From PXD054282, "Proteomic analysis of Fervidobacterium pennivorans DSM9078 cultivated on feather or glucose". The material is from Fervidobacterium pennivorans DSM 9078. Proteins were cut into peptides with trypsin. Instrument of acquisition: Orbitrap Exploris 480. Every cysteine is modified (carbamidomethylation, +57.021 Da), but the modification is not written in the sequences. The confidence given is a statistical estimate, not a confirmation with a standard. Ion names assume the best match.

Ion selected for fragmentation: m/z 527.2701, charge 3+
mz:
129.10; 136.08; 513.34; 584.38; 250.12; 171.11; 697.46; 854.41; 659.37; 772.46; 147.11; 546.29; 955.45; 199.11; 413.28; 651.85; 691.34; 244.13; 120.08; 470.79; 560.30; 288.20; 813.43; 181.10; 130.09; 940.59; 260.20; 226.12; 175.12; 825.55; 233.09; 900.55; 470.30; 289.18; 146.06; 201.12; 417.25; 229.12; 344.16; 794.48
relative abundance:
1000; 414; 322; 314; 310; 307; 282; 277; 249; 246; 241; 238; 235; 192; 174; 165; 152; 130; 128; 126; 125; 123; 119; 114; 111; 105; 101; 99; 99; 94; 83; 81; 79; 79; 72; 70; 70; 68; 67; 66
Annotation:
* 136.08 = imm Y
* 175.12 = y1
* 250.12 = a2
* 288.20 = y2
* 417.25 = y3
* 546.29 = y4
* 651.85 = y11(2+)
* 659.37 = y5
* 772.46 = y6
* 900.55 = y7
Hits: {"NYGSEEKLIEELR": 0.99}
Modified residues: none
Chemical formula: C68H110N18O25
Theoretical neutral mass: 1578.7890 Da
Explained intensity: 27%
Bond coverage: 8 of 12
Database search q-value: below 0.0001
Protein match: Trigger factor (Ferpe_1386, H9UD67)
Protein positions: 340-352
Precursor neutral mass: 1578.788 Da
Cleavage: one end was not made by the enzyme
Order not fixed by the main ion series: N1-Y2, G3-E6